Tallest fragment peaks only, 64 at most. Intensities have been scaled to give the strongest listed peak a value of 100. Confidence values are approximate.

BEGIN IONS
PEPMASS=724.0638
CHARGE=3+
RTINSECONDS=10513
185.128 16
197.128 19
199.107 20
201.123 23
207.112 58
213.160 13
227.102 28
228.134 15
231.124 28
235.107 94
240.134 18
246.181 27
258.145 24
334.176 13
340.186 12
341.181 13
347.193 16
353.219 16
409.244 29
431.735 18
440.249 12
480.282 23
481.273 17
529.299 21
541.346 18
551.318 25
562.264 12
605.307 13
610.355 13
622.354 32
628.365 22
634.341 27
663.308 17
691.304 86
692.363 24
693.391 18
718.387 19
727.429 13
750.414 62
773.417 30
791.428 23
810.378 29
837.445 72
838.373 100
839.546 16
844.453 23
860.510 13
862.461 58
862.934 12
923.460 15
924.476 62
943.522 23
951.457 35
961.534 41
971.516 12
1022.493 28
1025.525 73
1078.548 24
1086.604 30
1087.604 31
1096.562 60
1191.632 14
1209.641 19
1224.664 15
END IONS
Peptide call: YAVGTSLVAVIATSSGAAAAYVK
Confidence: very strong
Elemental formula: C98H160N24O31
Calculated monoisotopic mass: 2169.1681 Da
Mass error: +0.7 ppm
Intensity explained: 58%
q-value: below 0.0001
Order taken from the database: Y1-A2, G4-L7, V22-K23
Peak annotations: 185.128 is int(IA); 201.123 is int(SL); 207.112 is a(2); 213.160 is int(LV); 228.134 is int(AVG); 235.107 is b(2); 240.134 is int(VGT-H2O); 246.181 is y(2); 258.145 is int(VGT); 334.176 is b(3); 409.244 is y(3); 480.282 is y(4); 551.318 is y(5); 622.354 is y(6); 692.363 is b(7); 693.391 is y(7); 718.387 is prec-NH3 3+; 750.414 is y(8); 773.417 is b(8)-H2O; 791.428 is b(8); 837.445 is y(9); 844.453 is b(9)-H2O; 862.461 is b(9); 924.476 is y(10); 943.522 is b(10)-H2O; 961.534 is b(10); 1025.525 is y(11); 1078.548 is y(12)-H2O; 1096.562 is y(12); 1191.632 is y(13)-H2O; 1209.641 is y(13)
Likely co-fragmented peptide: RFEEEFLAM(ox)LEQKHPEILSSIAEK (4+, m/z 723.37): 347.193 is y(3); 562.264 is b(4); 634.341 is y(6); 691.304 is b(5); 838.373 is b(6); 860.510 is y(8); 951.457 is b(7); 1022.493 is b(8); 1086.604 is y(10)

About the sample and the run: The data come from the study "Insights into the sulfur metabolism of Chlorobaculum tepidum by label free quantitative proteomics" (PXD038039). This one is from Chlorobaculum tepidum TLS. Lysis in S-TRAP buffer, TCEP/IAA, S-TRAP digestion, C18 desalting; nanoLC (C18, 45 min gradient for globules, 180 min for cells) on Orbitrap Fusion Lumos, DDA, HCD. Conditions of this sample: material: whole cell lysate; time: 20 hours post incubation. enzyme=trypsin. MS/MS fragmentation: HCD.